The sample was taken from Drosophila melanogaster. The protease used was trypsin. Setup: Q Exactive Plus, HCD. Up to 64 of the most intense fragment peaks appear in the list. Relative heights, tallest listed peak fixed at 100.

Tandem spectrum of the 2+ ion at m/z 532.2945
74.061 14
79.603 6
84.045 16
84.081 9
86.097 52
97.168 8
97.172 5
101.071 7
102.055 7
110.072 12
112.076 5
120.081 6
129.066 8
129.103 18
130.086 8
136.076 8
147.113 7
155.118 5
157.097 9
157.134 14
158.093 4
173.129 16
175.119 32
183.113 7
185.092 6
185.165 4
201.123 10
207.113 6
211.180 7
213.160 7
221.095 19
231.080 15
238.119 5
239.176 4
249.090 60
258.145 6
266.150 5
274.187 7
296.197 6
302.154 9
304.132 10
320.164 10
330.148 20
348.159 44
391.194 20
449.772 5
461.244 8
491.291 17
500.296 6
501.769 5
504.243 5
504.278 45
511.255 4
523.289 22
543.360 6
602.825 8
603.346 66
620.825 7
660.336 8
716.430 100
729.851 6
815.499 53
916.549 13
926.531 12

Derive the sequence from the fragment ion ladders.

With a charge of 2+, the precursor at m/z 532.2945 amounts to 1062.574 Da as a neutral molecule.

With water plus a proton (19.018) as the starting point, the y ladder from the C-terminus reads:
y1 175.119: +156.101 = R
y3 391.194: +216.075 = a gap that could be D + T, or E + S
y4 504.278: +113.084 = L/I
y5 603.346: +99.068 = V
y6 716.430: +113.084 = L/I
y7 815.499: +99.069 = V
y8 916.549: +101.050 = T
Last y -> MH+ (whole peptide): 147.03 = M(+15.99)

b series, N-terminal end first, starting from the mass of a proton (1.007):
b2 249.090: +248.083 = a gap that could be M(+15.99) + T
b3 348.159: +99.069 = V
b4 461.244: +113.085 = L/I

From these steps alone: M[Oxidation]TVLVL{216.075}R. L = Leu or Ile.

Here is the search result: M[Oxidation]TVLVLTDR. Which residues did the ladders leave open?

The gap of 216.075 is TD, calculated 216.075.
Total: 1062.574 Da calculated, 1062.574 Da from the precursor.

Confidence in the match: 99%
Matched peaks: 175.119 y1+; 391.194 y3+; 504.278 y4+; 603.346 y5+; 716.430 y6+; 815.499 y7+; 916.549 y8+; 249.090 b2+; 348.159 b3+; 461.244 b4+; 158.093 y1-NH3+; 449.772 y8-H2O++; 185.092 b2-CH4SO+; 231.080 b2-H2O+; 330.148 b3-H2O+; 221.095 a2+; 320.164 a3+; 500.296 precursor-CH4SO++; 523.289 precursor-H2O++; 173.129 internal TV-CO; 183.113 internal TV-H2O; 185.165 internal VL-CO; 201.123 internal TV; 213.160 internal VL; 74.061 imm T; 86.097 imm L/I